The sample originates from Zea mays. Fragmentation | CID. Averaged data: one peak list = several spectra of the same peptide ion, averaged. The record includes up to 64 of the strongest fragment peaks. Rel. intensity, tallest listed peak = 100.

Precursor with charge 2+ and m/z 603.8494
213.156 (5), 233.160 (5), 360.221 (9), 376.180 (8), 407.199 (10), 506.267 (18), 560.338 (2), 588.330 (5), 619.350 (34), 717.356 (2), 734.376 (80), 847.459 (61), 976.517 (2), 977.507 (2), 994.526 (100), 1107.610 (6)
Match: VIFLDLVTMR (confidence 99%)
Mods: none
Theoretical neutral mass: 1205.6842 Da
Intensity explained: 98%
Residues the ladder does not order: T8-R10
Annotated peaks: 213.156 = b2, 360.221 = b3, 376.180 = int. FLD, 407.199 = y3, 506.267 = y4, 560.338 = a5, 588.330 = b5, 619.350 = y5, 717.356 = y6-NH3, 734.376 = y6, 847.459 = y7, 976.517 = y8-H2O, 994.526 = y8, 1107.610 = y9